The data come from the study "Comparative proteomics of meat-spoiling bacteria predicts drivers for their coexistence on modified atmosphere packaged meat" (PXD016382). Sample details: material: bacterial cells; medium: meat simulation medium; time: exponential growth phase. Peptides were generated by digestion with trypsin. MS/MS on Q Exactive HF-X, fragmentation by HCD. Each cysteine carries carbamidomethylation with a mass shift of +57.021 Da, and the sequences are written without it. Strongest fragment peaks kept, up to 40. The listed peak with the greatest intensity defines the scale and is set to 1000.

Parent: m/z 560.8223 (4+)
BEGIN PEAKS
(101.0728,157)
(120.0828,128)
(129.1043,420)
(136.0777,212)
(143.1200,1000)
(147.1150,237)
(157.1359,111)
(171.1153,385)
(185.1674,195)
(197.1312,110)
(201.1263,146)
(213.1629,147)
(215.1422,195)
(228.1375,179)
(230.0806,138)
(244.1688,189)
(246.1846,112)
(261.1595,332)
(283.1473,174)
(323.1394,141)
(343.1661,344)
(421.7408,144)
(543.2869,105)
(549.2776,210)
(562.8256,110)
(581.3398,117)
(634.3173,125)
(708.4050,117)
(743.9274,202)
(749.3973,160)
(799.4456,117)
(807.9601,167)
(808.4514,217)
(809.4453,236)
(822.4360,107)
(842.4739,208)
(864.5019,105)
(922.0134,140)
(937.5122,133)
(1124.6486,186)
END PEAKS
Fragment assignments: y1 +K at 147.1150, y7 at 842.4739, y7²⁺ at 421.7408, y10 +PGK at 1124.6486, y10²⁺ at 562.8256, y12²⁺ +YK at 708.4050, y13²⁺ +A at 743.9274, y14²⁺ +Q at 807.9601, y15²⁺ +L at 864.5019, y16²⁺ +D at 922.0134, b2 +AV at 171.1153, y1-H2O at 129.1043, y14-NH3²⁺ at 799.4456, a2 at 143.1200, internal VL-CO at 185.1674, internal VL at 213.1629, internal LN at 228.1375, internal ND at 230.0806, internal LND at 343.1661, Q immonium at 101.0728, Y immonium at 136.0777
Possible sequences:
1. AVLNDLQAYKPGKPIEEVQK (probable)
PTMs: none; Share of listed intensity explained: 62%; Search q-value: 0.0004; Protein: Histidinol-phosphate aminotransferase (hisC, A0A2X0QL43); Residues: 7-26; Protein's organism: Brochothrix thermosphacta; Precursor neutral mass: 2239.260 Da; Residues the ladder does not order: A1-V2, L3-N4, Y9-K10, P11-K13, P14-Q19